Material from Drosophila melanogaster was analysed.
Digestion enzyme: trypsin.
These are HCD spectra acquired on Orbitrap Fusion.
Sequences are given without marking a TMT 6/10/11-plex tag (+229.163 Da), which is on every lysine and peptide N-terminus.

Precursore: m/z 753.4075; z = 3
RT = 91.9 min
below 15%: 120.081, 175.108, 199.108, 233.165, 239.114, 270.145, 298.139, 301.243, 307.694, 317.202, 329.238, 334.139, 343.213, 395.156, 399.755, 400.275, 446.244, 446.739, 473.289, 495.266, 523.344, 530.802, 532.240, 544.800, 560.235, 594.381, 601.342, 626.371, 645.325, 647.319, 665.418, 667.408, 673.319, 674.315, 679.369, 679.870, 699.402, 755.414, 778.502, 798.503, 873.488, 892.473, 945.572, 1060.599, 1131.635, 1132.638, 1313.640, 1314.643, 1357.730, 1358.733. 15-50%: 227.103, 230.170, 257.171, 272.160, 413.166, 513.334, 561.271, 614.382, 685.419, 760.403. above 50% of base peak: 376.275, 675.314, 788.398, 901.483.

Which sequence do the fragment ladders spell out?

The precursor m/z of 753.4075 at charge 3+ translates to a neutral mass of 2257.201 Da.

y fragments, read from the C-terminus, starting with one water and one proton (19.018):
y1 376.275: +357.257 = K(+229.16)
y2 513.334: +137.059 = H
y3 614.382: +101.048 = T
y4 685.419: +71.037 = A
y5 798.503: +113.084 = L/I
y6 945.572: +147.069 = F
y7 1060.599: +115.027 = D
y8 1131.635: +71.036 = A
y10 1357.730: +226.095 = a gap, perhaps E + P
Going from the last y ion to the whole peptide (MH+): 900.48 = an open gap

b ladder from the N-terminus, baseline proton = 1.007:
b1 317.202: +316.195 = S with the terminal +229.16
b2 446.244: +129.042 = E
b3 561.271: +115.027 = D
b4 675.314: +114.043 = N
b5 788.398: +113.084 = L/I
b6 901.483: +113.085 = L/I
b? 1313.640: +412.157 = an open gap

These steps get as far as SEDNLL(226.095 Da)ADFLATHK, leaving the gaps open. Mass does not tell L from I, so L stands for either.

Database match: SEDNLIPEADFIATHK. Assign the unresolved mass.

The gap of 226.095 is PE, calculated 226.095.
Peptide mass: 2257.200 Da (calculated).

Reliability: 99%
Annotation: Imm-F 120.081, int(PE-CO) 199.108, int(PE) 227.103, cleaved tag 230.170, int(TH) 239.114, y2^2+ 257.171, int(PEA) 298.139, y3^2+ 307.694, b1 317.202, int(ADF) 334.139, y4^2+ 343.213, y1 376.275, y5^2+ 399.755, int(PEAD) 413.166, b2 446.244, y6^2+ 473.289, y2 513.334, y7^2+ 530.802, int(PEADF) 560.235, b3 561.271, y3 614.382, a4 647.319, y4-H2O 667.408, int(PEADFI) 673.319, b4 675.314, y10^2+ 679.369, y10^2+ isotope 679.870, y4 685.419, a5 760.403, b5 788.398, y5 798.503, a6 873.488, b6 901.483, y6 945.572, y7 1060.599, y8 1131.635, y8 isotope 1132.638, b10 1313.640, b10 isotope 1314.643, y10 1357.730, y10 isotope 1358.733